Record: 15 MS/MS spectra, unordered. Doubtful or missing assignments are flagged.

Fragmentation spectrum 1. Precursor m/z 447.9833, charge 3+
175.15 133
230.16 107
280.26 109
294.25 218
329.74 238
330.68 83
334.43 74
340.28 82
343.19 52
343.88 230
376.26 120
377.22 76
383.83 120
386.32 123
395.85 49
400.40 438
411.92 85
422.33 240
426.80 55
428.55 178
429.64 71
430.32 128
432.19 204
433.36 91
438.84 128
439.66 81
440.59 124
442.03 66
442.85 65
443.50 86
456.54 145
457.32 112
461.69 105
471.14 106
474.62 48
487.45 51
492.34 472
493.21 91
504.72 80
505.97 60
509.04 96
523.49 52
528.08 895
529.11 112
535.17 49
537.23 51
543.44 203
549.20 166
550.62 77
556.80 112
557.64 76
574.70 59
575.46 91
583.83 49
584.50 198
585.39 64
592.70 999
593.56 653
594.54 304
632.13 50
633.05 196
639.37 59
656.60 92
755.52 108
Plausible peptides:
- (+229.16)-K(+229.16)VIIAALR: 0.99
Molecular formula: C57[13C]8H118N14[15N]2O13
Fragment assignments:
y1	175.15
b1^2+	294.25
b2^2+	343.88
b3^2+	400.40
y4	430.32
b5^2+	492.34
b6^2+	528.08
y5	543.44
b7^2+	584.50
y6	656.60
y7	755.52

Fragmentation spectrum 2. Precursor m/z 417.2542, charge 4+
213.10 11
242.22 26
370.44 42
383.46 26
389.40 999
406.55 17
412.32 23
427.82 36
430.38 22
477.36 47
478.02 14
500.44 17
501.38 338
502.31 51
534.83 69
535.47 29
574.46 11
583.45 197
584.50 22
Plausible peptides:
- (+229.16)-VTAPDVDLHLK(+229.16): 0.99
Molecular formula: C70[13C]8H130N16[15N]2O21
Fragment assignments:
y4^2+	370.44
y8^3+	389.40
b2-H2O	412.32
y5^2+	427.82
b2	430.38
y6^2+	477.36
b3	501.38
b3 M+1	502.31
y7^2+	534.83
y8^2+	583.45

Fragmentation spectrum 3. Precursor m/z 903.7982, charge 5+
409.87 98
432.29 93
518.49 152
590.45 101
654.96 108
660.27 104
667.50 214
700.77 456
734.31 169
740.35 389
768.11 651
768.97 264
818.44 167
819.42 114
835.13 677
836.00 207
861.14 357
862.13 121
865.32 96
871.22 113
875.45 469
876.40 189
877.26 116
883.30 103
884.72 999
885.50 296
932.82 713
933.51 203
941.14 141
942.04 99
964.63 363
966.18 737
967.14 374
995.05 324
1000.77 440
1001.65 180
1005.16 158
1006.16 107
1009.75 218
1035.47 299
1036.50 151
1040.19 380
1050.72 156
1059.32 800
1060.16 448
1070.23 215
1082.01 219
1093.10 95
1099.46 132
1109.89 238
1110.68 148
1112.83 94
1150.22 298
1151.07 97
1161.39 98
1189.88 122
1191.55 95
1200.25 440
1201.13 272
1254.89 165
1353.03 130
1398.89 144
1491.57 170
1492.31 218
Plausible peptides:
- (+229.16)-WTPPQDSGGREDIVYSVTC(+57.02)EQC(+57.02)WPESGEC(+57.02)GPC(+57.02)EASVR: 0.90
Molecular formula: C186[13C]4H285N52[15N]O67S4
Fragment assignments:
y7^2+	409.87
y4	432.29
y9^2+	518.49
y12^2+	654.96
y14^2+	768.11
y7	818.44
b13^2+	835.13
y15^2+	861.14
y8	875.45
y8 M+1	876.40
b14^2+	884.72
y16^2+	941.14
b15^2+	966.18
y17^2+	1005.16
b16^2+	1009.75
y9	1035.47
y9 M+1	1036.50
b17^2+	1059.32
b18^2+	1109.89
b19^2+	1189.88
y20^2+	1200.25
b23^2+	1491.57

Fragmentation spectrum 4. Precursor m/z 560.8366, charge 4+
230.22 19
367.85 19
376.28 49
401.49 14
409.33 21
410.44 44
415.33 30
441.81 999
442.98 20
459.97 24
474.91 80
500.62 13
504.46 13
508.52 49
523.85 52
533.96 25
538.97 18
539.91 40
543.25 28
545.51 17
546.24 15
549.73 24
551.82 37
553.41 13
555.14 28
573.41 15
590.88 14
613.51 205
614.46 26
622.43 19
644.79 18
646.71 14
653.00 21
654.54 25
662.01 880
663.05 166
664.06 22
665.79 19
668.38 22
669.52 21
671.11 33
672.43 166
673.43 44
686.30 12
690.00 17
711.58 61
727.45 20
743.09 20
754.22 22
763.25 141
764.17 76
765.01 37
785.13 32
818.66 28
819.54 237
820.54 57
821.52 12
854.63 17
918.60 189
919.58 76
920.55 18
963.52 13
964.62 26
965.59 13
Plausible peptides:
- (+229.16)-LETVFVPPEK(+229.16)HEK(+229.16): 0.99
Molecular formula: C96[13C]12H173N20[15N]3O27
Fragment assignments:
y1	376.28
y7^3+	441.81
b6^2+	459.97
b7^2+	508.52
y6^2+	613.51
y7^2+	662.01
b4	672.43
b4 M+1	673.43
y8^2+	711.58
y9^2+	785.13
b5	819.54
b5 M+1	820.54
b6	918.60
b6 M+1	919.58

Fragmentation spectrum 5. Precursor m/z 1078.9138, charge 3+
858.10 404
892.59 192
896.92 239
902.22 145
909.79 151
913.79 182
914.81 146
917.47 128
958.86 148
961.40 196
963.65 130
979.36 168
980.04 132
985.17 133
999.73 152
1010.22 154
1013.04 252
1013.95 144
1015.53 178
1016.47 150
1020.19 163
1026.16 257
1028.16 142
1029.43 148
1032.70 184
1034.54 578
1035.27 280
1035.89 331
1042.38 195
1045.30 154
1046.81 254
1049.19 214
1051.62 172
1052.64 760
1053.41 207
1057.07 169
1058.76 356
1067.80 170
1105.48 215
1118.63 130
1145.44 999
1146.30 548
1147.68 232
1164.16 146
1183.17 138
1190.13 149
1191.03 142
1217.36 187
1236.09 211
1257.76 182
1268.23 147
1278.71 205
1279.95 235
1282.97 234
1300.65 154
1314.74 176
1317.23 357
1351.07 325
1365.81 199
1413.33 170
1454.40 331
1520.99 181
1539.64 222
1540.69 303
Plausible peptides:
- (+229.16)-VTQILQSPAFREDLEC(+57.02)LIQEQMK(+229.16): 0.99
Molecular formula: C136[13C]8H238N34[15N]2O43S2
Fragment assignments:
b13^2+	858.10
y5	892.59
b15^2+	979.36
b7	999.73
y14^2+	1034.54
b16^2+	1058.76
y7 or y16^2+	1118.63
b19^2+	1236.09
y8	1278.71
y19^2+	1282.97
b20^2+	1300.65
b10	1314.74
y10	1520.99

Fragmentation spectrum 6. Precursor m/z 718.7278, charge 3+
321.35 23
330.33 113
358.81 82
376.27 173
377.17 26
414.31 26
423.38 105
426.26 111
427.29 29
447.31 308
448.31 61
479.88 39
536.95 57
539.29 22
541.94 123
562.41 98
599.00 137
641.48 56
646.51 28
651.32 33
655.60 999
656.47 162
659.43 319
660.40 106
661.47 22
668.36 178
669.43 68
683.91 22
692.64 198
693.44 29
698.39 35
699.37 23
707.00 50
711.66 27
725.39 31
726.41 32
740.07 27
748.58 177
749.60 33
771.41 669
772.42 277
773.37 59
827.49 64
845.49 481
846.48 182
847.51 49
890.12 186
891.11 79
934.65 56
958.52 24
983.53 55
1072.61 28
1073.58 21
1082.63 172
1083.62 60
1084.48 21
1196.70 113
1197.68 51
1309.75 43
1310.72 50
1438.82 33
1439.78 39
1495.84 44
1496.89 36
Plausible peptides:
- (+229.16)-VDIDVPDVNIEGPDAK(+229.16): 0.65
- (+229.16)-VDVDIPDVNIEGPDAK(+229.16): 0.20
- none of these: 0.15
Different peptides fit this precursor.
Fragment assignments for the first candidate:
y4^2+	330.33
y5^2+	358.81
y1	376.27
y1 M+1	377.17
y6^2+	423.38
b2-H2O	426.26
b2-H2O M+1	427.29
y2	447.31
y2 M+1	448.31
y7^2+	479.88
y8^2+	536.95
b3-H2O	539.29
b8^2+	541.94
y3	562.41
b9^2+	599.00
y4-H2O	641.48
b10-H2O^2+	646.51
b10^2+	655.60
y4	659.43
y4 M+1	660.40
y11^2+	692.64
y5-H2O	698.39
b12^2+	748.58
b5	771.41
b5 M+1	772.42
y6-H2O	827.49
y6	845.49
y6 M+1	846.48
b15^2+	890.12
y7	958.52
b7	983.53
y8	1072.61
y8 M+1	1073.58
b8	1082.63
b8 M+1	1083.62
b9	1196.70
b9 M+1	1197.68
b10	1309.75
b11	1438.82
b12	1495.84
b12 M+1	1496.89

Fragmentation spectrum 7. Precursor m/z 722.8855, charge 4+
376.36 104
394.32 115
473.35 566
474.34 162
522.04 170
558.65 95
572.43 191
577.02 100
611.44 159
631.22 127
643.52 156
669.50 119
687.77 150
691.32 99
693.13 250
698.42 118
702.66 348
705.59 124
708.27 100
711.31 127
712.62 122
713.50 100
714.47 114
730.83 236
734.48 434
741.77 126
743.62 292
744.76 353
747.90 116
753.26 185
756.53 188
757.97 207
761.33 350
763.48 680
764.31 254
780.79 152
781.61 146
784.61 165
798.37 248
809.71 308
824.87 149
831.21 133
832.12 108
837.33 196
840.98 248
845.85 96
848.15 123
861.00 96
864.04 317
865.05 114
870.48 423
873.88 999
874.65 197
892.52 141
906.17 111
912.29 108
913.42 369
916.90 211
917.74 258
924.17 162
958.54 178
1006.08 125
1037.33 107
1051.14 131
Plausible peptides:
- (+229.16)-RPVSFPETPYTVSPAGADRVPPYR: 0.99
Molecular formula: C129[13C]4H203N34[15N]O37
Fragment assignments:
b7^2+	522.04
b8^2+	572.43
y5	631.22
y12^2+	643.52
b4	669.50
y13^2+	693.13
b10^2+	702.66
y14^2+	743.62
y15^2+	824.87
y16^2+	873.88
b6	913.42
y17^2+	924.17
b16^2+	958.54
y19^2+	1037.33

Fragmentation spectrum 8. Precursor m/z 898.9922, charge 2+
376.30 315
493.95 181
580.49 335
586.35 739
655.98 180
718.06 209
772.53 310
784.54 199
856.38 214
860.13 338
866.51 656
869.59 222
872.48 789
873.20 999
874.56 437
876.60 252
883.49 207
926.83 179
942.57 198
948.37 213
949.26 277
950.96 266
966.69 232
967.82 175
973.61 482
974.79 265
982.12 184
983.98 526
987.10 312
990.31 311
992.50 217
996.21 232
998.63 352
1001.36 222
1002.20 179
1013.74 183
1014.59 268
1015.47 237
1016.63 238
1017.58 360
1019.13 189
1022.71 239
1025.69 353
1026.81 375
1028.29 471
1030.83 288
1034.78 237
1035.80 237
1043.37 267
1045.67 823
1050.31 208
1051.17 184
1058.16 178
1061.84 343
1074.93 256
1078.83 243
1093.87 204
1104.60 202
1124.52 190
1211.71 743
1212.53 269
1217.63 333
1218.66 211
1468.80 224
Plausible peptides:
- (+229.16)-VAADWMSNLGFK(+229.16): 0.99
Molecular formula: C77[13C]8H131N17[15N]2O21S
Fragment assignments:
y1	376.30
y3	580.49
b4	586.35
b5	772.53
y6-H2O	876.60
b7	990.31
y7	1025.69
b8	1104.60
y8	1211.71
y8 M+1	1212.53
b9	1217.63
b9 M+1	1218.66
y11	1468.80

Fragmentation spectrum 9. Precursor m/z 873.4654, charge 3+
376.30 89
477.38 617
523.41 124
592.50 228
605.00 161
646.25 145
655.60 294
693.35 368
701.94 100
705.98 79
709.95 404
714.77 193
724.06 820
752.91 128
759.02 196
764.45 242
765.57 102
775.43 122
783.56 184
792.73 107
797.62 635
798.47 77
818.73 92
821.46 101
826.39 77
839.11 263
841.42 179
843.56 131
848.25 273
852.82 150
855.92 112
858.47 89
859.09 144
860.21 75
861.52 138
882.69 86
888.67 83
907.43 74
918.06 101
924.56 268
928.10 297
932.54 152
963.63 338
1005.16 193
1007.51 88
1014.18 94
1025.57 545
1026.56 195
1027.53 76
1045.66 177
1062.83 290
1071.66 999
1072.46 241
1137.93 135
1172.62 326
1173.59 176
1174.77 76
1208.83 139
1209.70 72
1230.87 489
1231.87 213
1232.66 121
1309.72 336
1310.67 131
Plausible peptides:
- (+229.16)-DTK(+229.16)EIYTHFTC(+57.02)ATDTK(+229.16): 0.99
Molecular formula: C107[13C]12H187N24[15N]3O36S
Fragment assignments:
y1	376.30
y2	477.38
b5^2+	523.41
y3	592.50
b6^2+	605.00
y9^2+ or b7^2+	655.60
y4	693.35
y10^2+	705.98
b8^2+	724.06
y15^3+	759.02
y5	764.45
y5 M+1	765.57
b9^2+	797.62
b10-H2O^2+	839.11
b10^2+	848.25
y6-NH3	907.43
y6	924.56
b11^2+	928.10
b4	932.54
b12^2+	963.63
b13-H2O^2+	1005.16
y7-H2O	1007.51
b13^2+	1014.18
y7	1025.57
y7 M+1	1026.56
b5	1045.66
b14^2+	1071.66
y15^2+	1137.93
y8	1172.62
y8 M+1	1173.59
b6	1208.83
b6 M+1	1209.70
y9	1309.72
y9 M+1	1310.67

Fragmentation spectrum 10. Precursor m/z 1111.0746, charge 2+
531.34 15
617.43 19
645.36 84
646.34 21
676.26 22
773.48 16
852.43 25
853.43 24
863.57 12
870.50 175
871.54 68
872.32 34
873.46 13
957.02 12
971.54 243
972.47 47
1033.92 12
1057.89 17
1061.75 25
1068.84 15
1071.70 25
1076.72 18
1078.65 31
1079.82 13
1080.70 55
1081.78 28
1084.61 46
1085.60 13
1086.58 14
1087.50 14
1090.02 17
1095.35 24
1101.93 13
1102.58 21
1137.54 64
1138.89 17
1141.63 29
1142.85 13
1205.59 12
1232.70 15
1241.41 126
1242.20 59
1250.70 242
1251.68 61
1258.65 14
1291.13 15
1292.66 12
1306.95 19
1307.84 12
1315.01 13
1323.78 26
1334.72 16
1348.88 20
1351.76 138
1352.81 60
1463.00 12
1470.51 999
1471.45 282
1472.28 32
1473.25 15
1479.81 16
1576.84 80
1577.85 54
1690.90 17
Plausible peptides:
- (+229.16)-TSLNPNDLGPLPPGWEER: 0.99
Molecular formula: C96[13C]4H154N25[15N]O31
Fragment assignments:
b4	645.36
b4 M+1	646.34
y5	676.26
y7-H2O	852.43
y7	870.50
y7 M+1	871.54
b7	971.54
b7 M+1	972.47
y9	1080.70
y9 M+1	1081.78
b8	1084.61
b8 M+1	1085.60
y10	1137.54
b9	1141.63
y11	1250.70
y11 M+1	1251.68
a11	1323.78
b11	1351.76
b11 M+1	1352.81
y14	1576.84
y14 M+1	1577.85

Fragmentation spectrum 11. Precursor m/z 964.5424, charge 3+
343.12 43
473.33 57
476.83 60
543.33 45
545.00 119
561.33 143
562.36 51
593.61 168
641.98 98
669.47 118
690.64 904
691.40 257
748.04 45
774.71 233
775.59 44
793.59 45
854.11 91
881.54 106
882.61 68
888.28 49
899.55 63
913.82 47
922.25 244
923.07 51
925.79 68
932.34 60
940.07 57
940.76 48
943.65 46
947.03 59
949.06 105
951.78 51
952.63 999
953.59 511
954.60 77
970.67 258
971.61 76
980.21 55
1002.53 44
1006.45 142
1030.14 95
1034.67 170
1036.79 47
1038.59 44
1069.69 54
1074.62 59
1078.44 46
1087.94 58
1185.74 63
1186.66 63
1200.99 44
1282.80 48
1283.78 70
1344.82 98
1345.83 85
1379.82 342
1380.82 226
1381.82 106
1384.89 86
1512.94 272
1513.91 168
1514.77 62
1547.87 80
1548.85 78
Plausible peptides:
- (+229.16)-GAPAAAAAAAPPPTPAPPPPPAPVAAAAPAR: 0.90
Molecular formula: C130[13C]4H212N35[15N]O35
Fragment assignments:
y3	343.12
y12^2+	545.00
y13^2+	593.61
y14^2+	641.98
y15^2+	690.64
b16-H2O^2+	748.04
y17^2+	774.71
b18^2+	854.11
b9	881.54
b9 M+1	882.61
y20^2+	922.25
b10	952.63
b10 M+1	953.59
y21^2+	970.67
y22^2+	1006.45
b23-H2O^2+	1074.62
y13	1185.74
y14	1282.80
b14	1344.82
b14 M+1	1345.83
y15	1379.82
y15 M+1	1380.82
b16	1512.94
b16 M+1	1513.91
y17	1547.87
y17 M+1	1548.85

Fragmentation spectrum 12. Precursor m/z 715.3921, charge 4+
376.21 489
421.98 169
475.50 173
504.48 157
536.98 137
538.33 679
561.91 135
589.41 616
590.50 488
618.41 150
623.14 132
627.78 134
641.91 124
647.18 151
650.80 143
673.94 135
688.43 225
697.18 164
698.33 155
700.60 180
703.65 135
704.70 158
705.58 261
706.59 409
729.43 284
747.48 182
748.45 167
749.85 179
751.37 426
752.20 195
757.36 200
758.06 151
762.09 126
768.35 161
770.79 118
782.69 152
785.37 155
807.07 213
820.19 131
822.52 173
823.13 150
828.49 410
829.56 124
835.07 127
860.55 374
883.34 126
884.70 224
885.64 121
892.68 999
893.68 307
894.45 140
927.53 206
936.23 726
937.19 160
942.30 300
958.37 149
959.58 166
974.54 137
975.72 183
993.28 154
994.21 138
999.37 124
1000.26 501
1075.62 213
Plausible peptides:
- (+229.16)-TTDLSIQSPSADLEVQAGQVNVK(+229.16): 0.90
Molecular formula: C117[13C]8H210N30[15N]2O43
Fragment assignments:
y1	376.21
y2	475.50
y8^2+	536.98
y3	589.41
y4	688.43
b5-H2O	729.43
b5	747.48
b6	860.55
y15^2+	892.68
y16^2+	936.23
y17^2+	1000.26
b8	1075.62

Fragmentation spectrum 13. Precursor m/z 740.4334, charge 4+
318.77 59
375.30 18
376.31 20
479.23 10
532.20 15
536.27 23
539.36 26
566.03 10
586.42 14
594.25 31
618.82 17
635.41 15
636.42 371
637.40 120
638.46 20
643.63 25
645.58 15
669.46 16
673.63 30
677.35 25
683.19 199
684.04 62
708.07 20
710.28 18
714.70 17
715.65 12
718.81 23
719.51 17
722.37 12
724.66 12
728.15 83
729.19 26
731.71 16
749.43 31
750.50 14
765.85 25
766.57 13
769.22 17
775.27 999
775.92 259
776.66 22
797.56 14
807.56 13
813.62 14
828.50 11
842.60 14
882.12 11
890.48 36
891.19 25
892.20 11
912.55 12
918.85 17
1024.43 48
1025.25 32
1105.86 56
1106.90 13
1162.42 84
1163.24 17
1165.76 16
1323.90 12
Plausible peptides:
- (+229.16)-K(+229.16)K(+229.16)GEPGPPDADGPLYLPYK(+229.16): 0.95
Molecular formula: C127[13C]16H224N26[15N]4O36
Fragment assignments:
y3^2+	318.77
y1	376.31
y2	539.36
b11^3+	594.25
y3	636.42
y3 M+1	637.40
b14^3+ or y10^2+	683.19
y4	749.43
y4 M+1	750.50
b16^3+	775.27
b11^2+	890.48
b14^2+	1024.43
b15^2+	1105.86
b16^2+	1162.42

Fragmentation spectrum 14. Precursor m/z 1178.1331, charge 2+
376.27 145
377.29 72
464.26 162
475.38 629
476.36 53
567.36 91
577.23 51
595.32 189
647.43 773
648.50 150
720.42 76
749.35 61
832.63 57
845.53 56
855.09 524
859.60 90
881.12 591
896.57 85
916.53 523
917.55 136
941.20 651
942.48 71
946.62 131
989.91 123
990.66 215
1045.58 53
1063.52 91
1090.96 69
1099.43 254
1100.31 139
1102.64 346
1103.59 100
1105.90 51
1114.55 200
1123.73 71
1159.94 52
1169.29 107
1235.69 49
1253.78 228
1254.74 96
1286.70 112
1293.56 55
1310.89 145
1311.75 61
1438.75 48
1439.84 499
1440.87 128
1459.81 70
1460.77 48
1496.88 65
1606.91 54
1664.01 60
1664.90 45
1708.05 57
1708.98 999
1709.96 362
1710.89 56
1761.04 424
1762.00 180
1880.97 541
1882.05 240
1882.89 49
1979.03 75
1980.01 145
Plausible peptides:
- (+229.16)-FSMPGFK(+229.16)GEGPDGDVK(+229.16): 0.99
Molecular formula: C98[13C]12H170N21[15N]3O30S
Fragment assignments:
y1	376.27
b1	377.29
b2	464.26
y2	475.38
y2 M+1	476.36
a3	567.36
b3-H2O	577.23
b3	595.32
y4	647.43
y4 M+1	648.50
b9^2+	720.42
b5	749.35
y12^2+	832.63
b12^2+	855.09
y6	859.60
y13^2+	881.12
b6	896.57
y7	916.53
y7 M+1	917.55
b14^2+	941.20
y14^2+	946.62
y15^2+	989.91
y8	1045.58
y9	1102.64
y9 M+1	1103.59
precursor-H2O^2+	1169.29
b7-H2O	1235.69
b7	1253.78
b7 M+1	1254.74
b8	1310.89
b8 M+1	1311.75
b9	1439.84
b9 M+1	1440.87
y10	1459.81
y10 M+1	1460.77
b10	1496.88
y11	1606.91
y12	1664.01
y12 M+1	1664.90
b12	1708.98
b12 M+1	1709.96
y13	1761.04
y13 M+1	1762.00
b14	1880.97
b14 M+1	1882.05
y15	1979.03
b15	1980.01

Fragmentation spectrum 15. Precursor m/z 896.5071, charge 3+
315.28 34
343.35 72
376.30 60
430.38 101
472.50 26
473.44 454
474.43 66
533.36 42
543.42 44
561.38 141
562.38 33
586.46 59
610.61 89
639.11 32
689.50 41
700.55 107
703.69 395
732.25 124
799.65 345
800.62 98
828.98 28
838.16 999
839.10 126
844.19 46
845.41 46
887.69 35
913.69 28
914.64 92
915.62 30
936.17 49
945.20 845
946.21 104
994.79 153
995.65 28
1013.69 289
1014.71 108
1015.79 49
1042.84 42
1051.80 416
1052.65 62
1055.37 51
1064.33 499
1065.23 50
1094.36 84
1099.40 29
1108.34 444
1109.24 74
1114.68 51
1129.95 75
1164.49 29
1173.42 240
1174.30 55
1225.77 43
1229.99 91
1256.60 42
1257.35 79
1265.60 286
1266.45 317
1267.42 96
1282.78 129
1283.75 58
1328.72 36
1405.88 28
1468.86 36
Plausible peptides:
- (+229.16)-ISMPGFK(+229.16)GEGPDVDVNLPK(+229.16): 0.99
Molecular formula: C113[13C]12H202N25[15N]3O34S
Fragment assignments:
a1	315.28
b1	343.35
y1	376.30
b2	430.38
y2	473.44
y2 M+1	474.43
a3	533.36
b3-H2O	543.42
b3	561.38
b3 M+1	562.38
y3	586.46
b7^2+	610.61
b8^2+	639.11
y4	700.55
b9^2+	703.69
b10^2+	732.25
y5	799.65
y5 M+1	800.62
b12^2+	838.16
b13^2+	887.69
y13^2+	913.69
y6	914.64
y6 M+1	915.62
b14-H2O^2+	936.17
b14^2+	945.20
b15^2+	994.79
y7	1013.69
y7 M+1	1014.71
b16^2+	1051.80
y16^2+	1064.33
b17^2+	1108.34
y17^2+	1129.95
y18^2+	1173.42
y9	1225.77
y10	1282.78
y10 M+1	1283.75
b9	1405.88
y12	1468.86

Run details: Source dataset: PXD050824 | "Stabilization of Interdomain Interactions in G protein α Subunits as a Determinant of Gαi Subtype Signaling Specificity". The sample is from Homo sapiens. Proteins were digested with trypsin. Instrument: Orbitrap Fusion (fragmentation by CID). MS2 resolution: low (0.5 m/z tolerance).